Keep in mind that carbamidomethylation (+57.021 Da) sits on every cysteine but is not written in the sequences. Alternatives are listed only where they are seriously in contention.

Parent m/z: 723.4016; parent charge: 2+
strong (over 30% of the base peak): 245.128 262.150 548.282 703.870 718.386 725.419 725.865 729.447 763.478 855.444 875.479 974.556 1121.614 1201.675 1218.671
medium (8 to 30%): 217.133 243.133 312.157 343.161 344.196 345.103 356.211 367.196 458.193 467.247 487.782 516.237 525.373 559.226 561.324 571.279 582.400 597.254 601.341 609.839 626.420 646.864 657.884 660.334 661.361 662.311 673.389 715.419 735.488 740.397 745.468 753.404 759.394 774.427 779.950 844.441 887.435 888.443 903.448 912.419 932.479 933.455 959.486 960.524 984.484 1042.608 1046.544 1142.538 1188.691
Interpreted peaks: 673.389 [y6], 774.427 [y7], 875.479 [y8], 974.556 [y9], 487.782 [y9++], 1121.614 [y10], 561.324 [y10++], 1218.671 [y11], 609.839 [y11++], 343.161 [int NID], 344.196 [int PFV], 660.334 [int PFVTTN]
First choice: NLPFVTTNIDALK
Assignment confidence: very high
Modifications: none
Molecular formula: C66H108N16O20
Theoretical neutral mass: 1444.7926 Da
Precursor error: -2.7 ppm
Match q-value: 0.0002
Measured neutral mass: 1444.789 Da

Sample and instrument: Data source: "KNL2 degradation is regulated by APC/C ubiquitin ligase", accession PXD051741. The sample was taken from Arabidopsis thaliana. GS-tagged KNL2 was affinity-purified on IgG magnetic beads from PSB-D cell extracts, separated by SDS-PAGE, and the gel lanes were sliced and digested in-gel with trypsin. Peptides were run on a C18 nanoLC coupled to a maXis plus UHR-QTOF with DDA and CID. The sample: extract: IgG bead affinity purification, in-gel tryptic digest. The protein sample was treated with trypsin for digestion. The instrument in this experiment was maXis.